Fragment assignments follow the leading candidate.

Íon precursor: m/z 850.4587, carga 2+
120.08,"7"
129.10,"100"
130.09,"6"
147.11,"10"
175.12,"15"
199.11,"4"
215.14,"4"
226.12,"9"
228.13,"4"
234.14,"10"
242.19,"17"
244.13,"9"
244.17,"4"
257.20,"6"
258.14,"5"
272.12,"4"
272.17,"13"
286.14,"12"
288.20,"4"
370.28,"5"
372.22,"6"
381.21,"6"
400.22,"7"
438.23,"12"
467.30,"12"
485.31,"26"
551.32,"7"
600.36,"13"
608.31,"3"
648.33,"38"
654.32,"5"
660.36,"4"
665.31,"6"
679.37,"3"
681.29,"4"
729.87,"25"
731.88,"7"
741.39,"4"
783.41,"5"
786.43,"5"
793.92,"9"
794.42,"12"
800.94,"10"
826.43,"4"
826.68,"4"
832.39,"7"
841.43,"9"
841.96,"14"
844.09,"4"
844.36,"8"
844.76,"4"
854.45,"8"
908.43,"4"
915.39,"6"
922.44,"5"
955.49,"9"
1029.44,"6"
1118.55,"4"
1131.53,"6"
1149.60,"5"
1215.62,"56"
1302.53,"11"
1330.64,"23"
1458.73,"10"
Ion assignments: y1 +K 147.11, y2 +S 234.14, y3 +F 381.21, y4 +G 438.23, y5 +I 551.32, y7 +TM 783.41, y8 +A 854.45, y9 +T 955.49, y10 +Y 1118.55, y11 +P 1215.62, y11^2 608.31, y12 +D 1330.64, y13 +K 1458.73, y13^2 729.87, y14^2 +K 793.92, b2 +IK 242.19, b3 +K 370.28, b4 +D 485.31, b10 1149.60, b12^2 +IG 660.36, y1-H2O 129.10, y1-NH3 130.09, b4-H2O 467.30, precursor-NH3^2 841.96, int. KD 244.13, int. KK 257.20, int. KKD 372.22, F immonium 120.08, y14^2+i 794.42
Candidate sequences:
1. IKKDPYTATMIGFSK: 99%
Modifications: none
Calculated mass: 1698.9015 Da
Mass error: +0.8 ppm
Intensity explained: 62%
Bond coverage: 13 of 14
Protein match: TBC1 domain family member 15 (TBC1D15, Q8TC07)
Residues: 238-252

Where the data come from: The study's record names Homo sapiens and Mus musculus. Proteins were proteolysed with trypsin. The experiment used Q Exactive as its mass spectrometer.